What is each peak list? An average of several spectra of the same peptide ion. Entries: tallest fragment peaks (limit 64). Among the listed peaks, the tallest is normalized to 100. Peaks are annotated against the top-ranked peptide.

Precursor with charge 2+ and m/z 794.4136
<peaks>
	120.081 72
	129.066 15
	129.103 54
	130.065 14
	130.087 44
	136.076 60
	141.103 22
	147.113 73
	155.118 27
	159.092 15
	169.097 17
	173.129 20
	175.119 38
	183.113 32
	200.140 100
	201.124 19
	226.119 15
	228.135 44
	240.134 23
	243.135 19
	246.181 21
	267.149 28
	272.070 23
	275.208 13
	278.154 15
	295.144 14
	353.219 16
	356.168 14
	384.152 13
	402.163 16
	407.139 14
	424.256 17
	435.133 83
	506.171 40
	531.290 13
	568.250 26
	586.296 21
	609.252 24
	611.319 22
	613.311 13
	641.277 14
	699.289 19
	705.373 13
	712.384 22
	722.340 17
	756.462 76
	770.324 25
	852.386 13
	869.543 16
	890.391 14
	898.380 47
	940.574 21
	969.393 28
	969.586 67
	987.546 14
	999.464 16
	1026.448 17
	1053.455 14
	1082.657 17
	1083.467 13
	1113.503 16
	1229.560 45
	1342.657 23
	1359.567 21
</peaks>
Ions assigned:
mz,ion
129.10,y1-18
130.09,y1-17
136.08,Imm-Y
147.11,y1
246.18,y2
272.07,b2
407.14,a3
435.13,b3
506.17,b4
611.32,internal-PERLD
1082.66,y9
1229.56,b10
1342.66,b11
Call: QC[Pyro-carbamidomethyl]YALPERLDLVK - 98%
Bond coverage: 6 of 12
Protein match: Ribonuclease R (rnr, P21499)
Residues: 74-86
Taxon: Escherichia coli
Order not shown by the fragments: Q1-C2, L5-D10

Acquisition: The biological source of the sample is Escherichia coli. The fragmentation method was HCD.